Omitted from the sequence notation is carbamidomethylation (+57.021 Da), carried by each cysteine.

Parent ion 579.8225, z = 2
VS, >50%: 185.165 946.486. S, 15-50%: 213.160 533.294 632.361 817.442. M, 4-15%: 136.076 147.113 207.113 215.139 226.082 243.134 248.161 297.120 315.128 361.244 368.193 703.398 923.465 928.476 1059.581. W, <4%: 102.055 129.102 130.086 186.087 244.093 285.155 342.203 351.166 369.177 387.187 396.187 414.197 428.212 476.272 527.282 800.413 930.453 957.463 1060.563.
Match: VIENAVGDLTK - very strong
Modifications: none
Theoretical neutral mass: 1157.6292 Da
Precursor mass error: +1.1 ppm
Matched intensity: 89%
Bonds covered: 9 of 10
Protein: Large ribosomal subunit protein uL5 (rplE, Q2SU39)
Protein positions: 49-59
Taxon: Burkholderia thailandensis
Stretches of unproven order: V1-I2
Identified fragments: imm(E) at 102.055, y1-H2O at 129.102, y1-NH3 at 130.086, y1 at 147.113, a2 at 185.165, internal-NA at 186.087, b2 at 213.160, internal-LT at 215.139, internal-EN-H2O at 226.082, internal-IE at 243.134, internal-EN at 244.093, y2 at 248.161, internal-NAV at 285.155, internal-ENA-H2O at 297.120, internal-ENA at 315.128, b3 at 342.203, y3 at 361.244, internal-GDLT at 387.187, internal-ENAV at 414.197, internal-IENA at 428.212, y4 at 476.272, b5 at 527.282, y5 at 533.294, y6 at 632.361, y7 at 703.398, y8-NH3 at 800.413, y8 at 817.442, y9-H2O at 928.476, y9 at 946.486

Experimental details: The study's record names Homo sapiens and Burkholderia thailandensis. Conditions of this sample: extract: total lysate (input); fraction: gel band 10. The protease used was trypsin. MS instrument: Q Exactive.